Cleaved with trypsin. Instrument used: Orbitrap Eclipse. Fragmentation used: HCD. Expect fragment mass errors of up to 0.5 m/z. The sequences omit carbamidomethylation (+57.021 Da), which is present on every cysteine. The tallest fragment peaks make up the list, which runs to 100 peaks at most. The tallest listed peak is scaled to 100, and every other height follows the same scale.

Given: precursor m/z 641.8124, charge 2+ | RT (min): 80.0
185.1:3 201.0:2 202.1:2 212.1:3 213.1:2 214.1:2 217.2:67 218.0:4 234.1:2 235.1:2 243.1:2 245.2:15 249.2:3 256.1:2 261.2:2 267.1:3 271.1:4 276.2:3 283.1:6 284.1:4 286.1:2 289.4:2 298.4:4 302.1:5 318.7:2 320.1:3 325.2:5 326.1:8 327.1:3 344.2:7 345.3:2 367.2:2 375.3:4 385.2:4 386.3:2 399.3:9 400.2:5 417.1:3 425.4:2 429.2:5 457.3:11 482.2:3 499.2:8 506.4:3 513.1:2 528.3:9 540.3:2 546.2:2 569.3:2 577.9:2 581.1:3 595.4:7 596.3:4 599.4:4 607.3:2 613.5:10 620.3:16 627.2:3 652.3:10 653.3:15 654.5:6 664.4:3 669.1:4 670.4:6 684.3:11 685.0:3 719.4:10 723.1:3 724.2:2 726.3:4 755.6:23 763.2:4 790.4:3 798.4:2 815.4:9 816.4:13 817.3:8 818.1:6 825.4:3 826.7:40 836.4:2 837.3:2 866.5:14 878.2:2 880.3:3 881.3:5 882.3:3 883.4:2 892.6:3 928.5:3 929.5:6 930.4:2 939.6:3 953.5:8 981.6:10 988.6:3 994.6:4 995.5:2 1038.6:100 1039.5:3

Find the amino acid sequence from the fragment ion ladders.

The precursor appears at m/z 641.8124 with charge 2+; its neutral mass is 1281.610 Da.

Beginning at water plus a proton (19.018), read the y ions from the C-terminus:
y2 276.2: +257.2 = a gap that may be A + W, or C(+57.02) + P, or E + K/Q, or R + T (this step gives no order)
y3 375.3: +99.1 = V
y4 506.4: +131.1 = M
y5 620.3: +113.9 = N
y6 719.4: +99.1 = V
y7 866.5: +147.1 = F
y8 981.6: +115.1 = D
y9 1038.6: +57.0 = G
The gap from the last y ion to the whole peptide (MH+) is 244.0, which corresponds to a gap that may be D + E, or F + P, or L/I + M, or M(+15.99) + P (this step gives no order)

From the N-terminus, the b series, with one proton (1.007) as its origin:
b2 245.2: +244.2 = a gap that may be D + E, or F + P, or L/I + M, or M(+15.99) + P (this step gives no order)
b3 302.1: +56.9 = G
b4 417.1: +115.0 = D

Combined: <244.2>GDFVNMV<257.2>. These steps give only the mass of each gap.

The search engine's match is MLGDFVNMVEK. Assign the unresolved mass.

244.2 Da is ML, whose residues add up to 244.125.
257.2 Da is EK, whose residues add up to 257.138.
Its calculated mass is 1281.610 Da, and the precursor gives 1281.610.

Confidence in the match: 0.99
Explained peaks: y9 1038.6, a2 217.2, y5 620.3, b2 245.2, y7 866.5, y6 719.4, y8 981.6, b4-H2O 399.3, b3 302.1, y3 375.3, b4 417.1, y2 276.2, y9 M+1 1039.5, y4 506.4